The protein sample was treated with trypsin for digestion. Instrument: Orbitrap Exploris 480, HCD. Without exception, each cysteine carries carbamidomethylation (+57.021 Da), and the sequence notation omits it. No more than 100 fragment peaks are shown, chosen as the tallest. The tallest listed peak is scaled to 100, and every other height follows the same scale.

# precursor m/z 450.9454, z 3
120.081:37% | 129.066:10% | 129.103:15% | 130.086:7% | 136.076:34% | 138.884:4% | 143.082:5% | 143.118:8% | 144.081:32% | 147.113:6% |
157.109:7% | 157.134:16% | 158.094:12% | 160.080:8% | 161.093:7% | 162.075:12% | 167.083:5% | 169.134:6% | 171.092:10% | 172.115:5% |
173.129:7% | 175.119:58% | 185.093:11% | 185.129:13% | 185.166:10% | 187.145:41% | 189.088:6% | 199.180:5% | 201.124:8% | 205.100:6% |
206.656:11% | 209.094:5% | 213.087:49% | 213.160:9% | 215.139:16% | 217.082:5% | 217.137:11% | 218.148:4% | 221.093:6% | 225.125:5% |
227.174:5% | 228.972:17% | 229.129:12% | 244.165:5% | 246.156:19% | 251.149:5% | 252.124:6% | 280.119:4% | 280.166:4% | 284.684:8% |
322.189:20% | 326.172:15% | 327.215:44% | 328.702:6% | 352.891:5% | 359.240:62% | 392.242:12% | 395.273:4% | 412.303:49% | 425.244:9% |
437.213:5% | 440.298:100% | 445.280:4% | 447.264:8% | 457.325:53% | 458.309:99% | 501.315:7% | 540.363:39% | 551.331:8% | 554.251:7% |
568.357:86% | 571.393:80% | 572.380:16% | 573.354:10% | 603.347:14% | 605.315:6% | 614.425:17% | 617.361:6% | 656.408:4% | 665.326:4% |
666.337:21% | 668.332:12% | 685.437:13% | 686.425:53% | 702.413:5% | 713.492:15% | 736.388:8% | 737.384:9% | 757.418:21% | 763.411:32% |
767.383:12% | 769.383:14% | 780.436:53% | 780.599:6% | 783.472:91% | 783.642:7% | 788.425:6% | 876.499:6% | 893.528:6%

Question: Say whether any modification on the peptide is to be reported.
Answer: No modifications to list.

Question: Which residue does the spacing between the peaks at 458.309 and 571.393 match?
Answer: Difference 113.084, in line with leucine or isoleucine (L/I) (residue mass 113.084).

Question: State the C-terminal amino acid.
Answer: Arginine, written R.

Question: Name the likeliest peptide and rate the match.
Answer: RIGIQPDIVIAR
Posterior probability: 0.99
Also possible: none

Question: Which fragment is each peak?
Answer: {"440.298": "b4", "458.309": "y4", "783.472": "y7", "568.357": "b5", "571.393": "y5", "359.240": "y3", "175.119": "y1", "780.436": "b7", "686.425": "y6", "412.303": "a4", "213.087": "internal PD", "327.215": "b3", "540.363": "a5", "763.411": "b7-NH3", "246.156": "y2", "157.134": "internal IA-CO", "326.172": "internal PDI", "185.129": "internal IA", "158.094": "y1-NH3", "229.129": "y2-NH3", "392.242": "y7²⁺", "185.093": "internal PD-CO", "185.166": "internal IV-CO", "213.160": "internal IV", "551.331": "b5-NH3", "447.264": "b8²⁺", "284.684": "b5²⁺", "157.109": "y1-H2O", "893.528": "b8", "876.499": "b8-NH3"}

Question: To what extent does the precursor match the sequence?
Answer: We calculate m/z 450.9454, so the error is 0.0 ppm.